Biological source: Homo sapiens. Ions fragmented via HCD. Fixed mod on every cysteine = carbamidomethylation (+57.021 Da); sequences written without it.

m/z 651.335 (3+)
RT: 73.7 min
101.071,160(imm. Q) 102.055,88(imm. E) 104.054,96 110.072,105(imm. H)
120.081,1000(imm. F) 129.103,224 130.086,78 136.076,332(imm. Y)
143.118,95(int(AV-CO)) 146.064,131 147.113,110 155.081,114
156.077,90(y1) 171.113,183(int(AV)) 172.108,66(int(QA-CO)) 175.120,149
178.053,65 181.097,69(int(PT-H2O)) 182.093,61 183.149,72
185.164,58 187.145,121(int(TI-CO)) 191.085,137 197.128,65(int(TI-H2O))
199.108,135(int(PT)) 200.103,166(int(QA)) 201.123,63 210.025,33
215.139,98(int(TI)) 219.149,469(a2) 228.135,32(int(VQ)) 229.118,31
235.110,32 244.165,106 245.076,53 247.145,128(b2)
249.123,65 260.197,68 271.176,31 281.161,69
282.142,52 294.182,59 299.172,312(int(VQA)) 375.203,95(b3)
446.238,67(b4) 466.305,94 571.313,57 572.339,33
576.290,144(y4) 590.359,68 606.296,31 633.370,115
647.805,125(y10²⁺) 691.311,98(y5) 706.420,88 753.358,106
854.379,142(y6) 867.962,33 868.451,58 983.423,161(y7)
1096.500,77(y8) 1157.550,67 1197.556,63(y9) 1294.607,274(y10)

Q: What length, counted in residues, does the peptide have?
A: The peptide is 16 residues long.

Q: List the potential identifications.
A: FVQAVIPTIEYDYTRH (confident)

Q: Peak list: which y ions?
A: y1, y4, y5, y6, y7, y8, y9 and y10.

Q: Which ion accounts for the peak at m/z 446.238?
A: m/z 446.238 is identified as b4, representing the first 4 residues (FVQA), charge 1+.

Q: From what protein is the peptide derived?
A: Ubiquitin-like-conjugating enzyme ATG3 (ATG3, Q9NT62), residues 296 to 311.

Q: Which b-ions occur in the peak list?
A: b2, b3 and b4.